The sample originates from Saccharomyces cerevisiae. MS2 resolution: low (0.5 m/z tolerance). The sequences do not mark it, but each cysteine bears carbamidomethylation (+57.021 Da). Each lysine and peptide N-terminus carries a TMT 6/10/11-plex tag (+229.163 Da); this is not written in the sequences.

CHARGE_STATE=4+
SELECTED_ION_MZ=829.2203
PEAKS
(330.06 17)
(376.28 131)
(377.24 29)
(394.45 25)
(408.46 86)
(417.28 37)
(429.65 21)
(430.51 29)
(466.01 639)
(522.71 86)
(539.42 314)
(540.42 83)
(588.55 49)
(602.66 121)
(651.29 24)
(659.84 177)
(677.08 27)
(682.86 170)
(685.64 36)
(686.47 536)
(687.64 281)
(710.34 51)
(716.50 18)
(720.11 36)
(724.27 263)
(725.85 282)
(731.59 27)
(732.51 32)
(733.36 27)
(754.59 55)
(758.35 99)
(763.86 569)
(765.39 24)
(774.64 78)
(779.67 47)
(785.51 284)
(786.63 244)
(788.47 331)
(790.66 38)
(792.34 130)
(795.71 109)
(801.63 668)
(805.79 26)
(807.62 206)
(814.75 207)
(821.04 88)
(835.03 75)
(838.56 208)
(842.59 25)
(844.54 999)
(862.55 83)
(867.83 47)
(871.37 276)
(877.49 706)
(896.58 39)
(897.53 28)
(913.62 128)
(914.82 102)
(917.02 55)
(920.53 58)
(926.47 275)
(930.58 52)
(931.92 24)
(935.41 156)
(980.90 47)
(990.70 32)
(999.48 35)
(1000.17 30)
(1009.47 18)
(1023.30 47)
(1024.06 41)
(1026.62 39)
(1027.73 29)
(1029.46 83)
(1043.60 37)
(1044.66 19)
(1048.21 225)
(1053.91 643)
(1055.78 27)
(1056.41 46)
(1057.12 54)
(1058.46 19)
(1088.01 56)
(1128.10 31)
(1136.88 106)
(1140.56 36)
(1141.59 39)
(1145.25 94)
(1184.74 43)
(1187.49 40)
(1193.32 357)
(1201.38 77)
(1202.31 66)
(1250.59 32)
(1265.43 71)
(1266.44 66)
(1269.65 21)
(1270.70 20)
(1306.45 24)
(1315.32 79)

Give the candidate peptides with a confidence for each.
KVEDICNEQIKENLQVFYK
Estimated probability: 99%

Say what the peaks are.
- 376.28: y1
- 539.42: y2
- 686.47: y3
- 785.51: y4
- 913.62: y5
- 1269.65: y8
- 408.46: b3++
- 930.58: b4
- 466.01: b4++
- 1043.60: b5
- 602.66: b6++
- 844.54: b10++
- 1023.30: b11++
- 763.86: b13+++
- 1201.38: b14++
- 1265.43: b15++
- 896.58: y5-NH3
- 377.24: y1 M+1
- 540.42: y2 M+1
- 687.64: y3 M+1
- 897.53: y5-NH3 M+1
- 1044.66: b5 M+1
- 1270.70: y8 M+1

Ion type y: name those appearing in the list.
y1, y2, y3, y4, y5 and y8.

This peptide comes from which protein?
Alanine--tRNA ligase, mitochondrial (ALA1, P40825), residues 672 to 690.